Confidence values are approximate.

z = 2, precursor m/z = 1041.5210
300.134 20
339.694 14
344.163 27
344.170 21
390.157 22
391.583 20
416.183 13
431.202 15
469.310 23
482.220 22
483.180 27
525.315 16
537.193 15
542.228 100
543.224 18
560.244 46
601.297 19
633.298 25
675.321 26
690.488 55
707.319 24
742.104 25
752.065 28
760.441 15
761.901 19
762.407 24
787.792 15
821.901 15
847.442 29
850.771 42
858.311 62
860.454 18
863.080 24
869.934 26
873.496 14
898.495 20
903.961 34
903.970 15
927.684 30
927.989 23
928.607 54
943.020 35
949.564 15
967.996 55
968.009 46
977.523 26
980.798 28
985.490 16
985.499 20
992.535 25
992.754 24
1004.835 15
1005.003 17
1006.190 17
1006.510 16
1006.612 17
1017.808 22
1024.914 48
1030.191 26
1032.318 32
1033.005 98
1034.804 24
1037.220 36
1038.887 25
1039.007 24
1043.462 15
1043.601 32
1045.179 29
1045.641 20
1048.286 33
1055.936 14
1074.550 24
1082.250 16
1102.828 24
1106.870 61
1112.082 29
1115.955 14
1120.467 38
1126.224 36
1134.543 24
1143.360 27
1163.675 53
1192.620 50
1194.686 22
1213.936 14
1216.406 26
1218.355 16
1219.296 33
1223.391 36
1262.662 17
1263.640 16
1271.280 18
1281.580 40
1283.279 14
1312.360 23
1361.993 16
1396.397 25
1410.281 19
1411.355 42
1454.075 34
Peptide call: (+42.01)-AMVSEFLKQARFLENQE - very high, 99%
Elemental formula: C92H144N24O29S
Explained intensity: 20%
Species: Mus musculus
Assigned peaks:
  390.157 y3
  1006.510 y8
  1134.543 y9
  1262.662 y10
  761.901 y12^2
  869.934 y14^2
  344.163 b3
  431.202 b4
  560.244 b5
  707.319 b6
  903.961 b15^2
  967.996 b16^2
  542.228 b5-H2O
  1033.005 parent-NH3^2
  762.407 y12^2+i

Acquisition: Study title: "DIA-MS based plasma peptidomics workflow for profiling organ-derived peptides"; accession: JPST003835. Material from Mus musculus was analysed. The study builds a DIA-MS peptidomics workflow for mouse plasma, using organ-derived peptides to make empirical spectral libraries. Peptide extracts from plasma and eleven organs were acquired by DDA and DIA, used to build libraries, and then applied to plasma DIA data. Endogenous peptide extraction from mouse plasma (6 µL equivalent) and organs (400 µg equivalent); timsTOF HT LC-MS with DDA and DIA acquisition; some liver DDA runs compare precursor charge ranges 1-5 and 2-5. Sample details: material: muscle; extract: endogenous peptide extract. Data were acquired on peptides that had not been treated with a protease. The experiment used timsTOF HT as its mass spectrometer.